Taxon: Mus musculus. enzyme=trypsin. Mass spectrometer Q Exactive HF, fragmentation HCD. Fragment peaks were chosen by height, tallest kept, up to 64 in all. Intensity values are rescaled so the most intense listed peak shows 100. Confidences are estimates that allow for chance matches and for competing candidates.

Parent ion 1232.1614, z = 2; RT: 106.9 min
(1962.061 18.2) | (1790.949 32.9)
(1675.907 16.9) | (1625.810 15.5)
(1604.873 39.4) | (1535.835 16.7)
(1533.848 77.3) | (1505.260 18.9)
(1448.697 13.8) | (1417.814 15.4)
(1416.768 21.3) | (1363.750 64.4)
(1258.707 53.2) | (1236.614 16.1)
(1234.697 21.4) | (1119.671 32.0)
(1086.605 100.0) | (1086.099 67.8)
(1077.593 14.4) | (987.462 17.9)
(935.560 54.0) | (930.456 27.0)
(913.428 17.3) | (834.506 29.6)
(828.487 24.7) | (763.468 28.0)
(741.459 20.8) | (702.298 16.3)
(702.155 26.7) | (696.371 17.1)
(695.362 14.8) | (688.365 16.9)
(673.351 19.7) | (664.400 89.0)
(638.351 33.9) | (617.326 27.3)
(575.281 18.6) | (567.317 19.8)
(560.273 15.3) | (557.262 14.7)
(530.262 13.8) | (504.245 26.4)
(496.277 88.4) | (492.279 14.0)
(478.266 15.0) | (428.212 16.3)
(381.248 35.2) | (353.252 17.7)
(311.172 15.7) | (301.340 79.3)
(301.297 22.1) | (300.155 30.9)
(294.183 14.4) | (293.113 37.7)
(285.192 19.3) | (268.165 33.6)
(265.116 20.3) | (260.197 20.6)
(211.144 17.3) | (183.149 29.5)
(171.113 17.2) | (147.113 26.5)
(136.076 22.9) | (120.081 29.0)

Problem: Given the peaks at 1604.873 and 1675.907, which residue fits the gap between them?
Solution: That is a gap of 71.034, so it matches alanine (A) (residue mass 71.037).

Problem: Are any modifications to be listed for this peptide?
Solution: No, nothing to report.

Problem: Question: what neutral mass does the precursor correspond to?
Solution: By the relation M = (m/z − 1.00728) × 2, M is 2462.308 Da.

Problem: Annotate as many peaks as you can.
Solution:
y1	147.113
y2	260.197
y6	664.400
y7	763.468
y8	834.506
y9	935.560
y11	1119.671
y12	1234.697
y13	1363.750
y15	1533.848
y16	1604.873
y17	1675.907
y18	1790.949
y22++	1086.099
b2	293.113
b5	560.273
b6	673.351
b9	930.456
b10	987.462
y22-NH3++	1077.593
a2	265.116
internal LG	171.113
internal PL-CO	183.149
internal PL	211.144
internal PLG	268.165
internal PLGL	381.248
internal PLGLD	496.277
imm. F	120.081
imm. Y	136.076
y22++ 13C	1086.605

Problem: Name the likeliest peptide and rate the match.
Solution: YEPLGLDAAGIEDAITAVGSFILK (90%)
Apparently also in the isolation window: LADFGLAIEVEGEQQAWFGFAGTPGYLSPEVLRK (3+, m/z 1232.64): b3 300.155, b5 504.245, b6 617.326, b7 688.365, y6 741.459, y7 828.487, y11 1258.707